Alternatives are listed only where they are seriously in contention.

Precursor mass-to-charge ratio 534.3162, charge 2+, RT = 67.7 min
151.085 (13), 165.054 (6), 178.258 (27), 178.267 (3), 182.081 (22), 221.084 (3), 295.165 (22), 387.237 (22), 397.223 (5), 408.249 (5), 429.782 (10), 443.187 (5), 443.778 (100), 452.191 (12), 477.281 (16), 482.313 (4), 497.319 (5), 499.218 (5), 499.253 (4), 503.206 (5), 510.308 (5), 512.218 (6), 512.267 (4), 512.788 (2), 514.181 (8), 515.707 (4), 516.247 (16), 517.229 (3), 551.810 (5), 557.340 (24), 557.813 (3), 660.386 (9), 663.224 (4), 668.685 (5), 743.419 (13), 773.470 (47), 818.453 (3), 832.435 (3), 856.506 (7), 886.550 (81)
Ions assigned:
182.08 → y1 +Y
295.17 → y2 +L
408.25 → y3 +L
497.32 → b5
660.39 → b6 +Y
773.47 → b7 +L
387.24 → b7^2+
886.55 → b8 +L
443.78 → b8^2+
Interpretation: RVGALYLLY (confidence 90%)
Elemental formula: C52H82N12O12; Calculated mass: 1066.6175 Da; Cleavages seen: 4 of 8; Organism: Homo sapiens; Measured neutral mass: 1066.618 Da

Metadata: Derived from Homo sapiens. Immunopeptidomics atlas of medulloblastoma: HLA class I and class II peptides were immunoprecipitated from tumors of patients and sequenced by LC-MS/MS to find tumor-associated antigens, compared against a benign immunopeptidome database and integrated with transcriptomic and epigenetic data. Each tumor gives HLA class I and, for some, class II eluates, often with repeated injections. Recorded for this sample: material: brain tumor tissue; clinical group: medulloblastoma; extract: HLA class I immunoprecipitation (W6/32). The samples were not digested with a protease. The mass spectrometer used was Orbitrap Fusion Lumos, with CID as the fragmentation method.